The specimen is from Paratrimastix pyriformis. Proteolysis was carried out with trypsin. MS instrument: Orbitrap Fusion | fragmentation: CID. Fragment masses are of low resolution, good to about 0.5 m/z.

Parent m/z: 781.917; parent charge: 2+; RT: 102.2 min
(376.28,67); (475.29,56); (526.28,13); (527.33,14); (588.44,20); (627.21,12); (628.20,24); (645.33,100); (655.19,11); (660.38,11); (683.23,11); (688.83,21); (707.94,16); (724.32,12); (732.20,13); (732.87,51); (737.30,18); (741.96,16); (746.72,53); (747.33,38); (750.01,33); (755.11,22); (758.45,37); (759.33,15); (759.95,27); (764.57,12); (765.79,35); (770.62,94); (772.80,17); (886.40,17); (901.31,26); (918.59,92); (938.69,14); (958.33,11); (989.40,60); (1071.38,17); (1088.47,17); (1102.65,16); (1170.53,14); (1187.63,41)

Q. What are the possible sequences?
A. NEGC(+57.02)LAC(+57.02)LGLVK(+229.16) (firm, 99%)

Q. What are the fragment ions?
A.
376.28 y1
475.29 y2
588.44 y3
627.21 b6-H2O
628.20 b6-NH3
645.33 y4 or b6
660.38 y10 2+
758.45 y5
759.33 y5 isotope
772.80 prec-H2O 2+
901.31 b8-NH3
918.59 y6
958.33 b9-NH3
989.40 y7
1071.38 b10-NH3
1088.47 b10
1102.65 y8
1170.53 b11-NH3
1187.63 b11

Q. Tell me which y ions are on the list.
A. y1, y2, y3, y5, y6, y7, y8 and y10.

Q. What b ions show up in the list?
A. b10 and b11.

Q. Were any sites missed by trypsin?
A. No site was missed.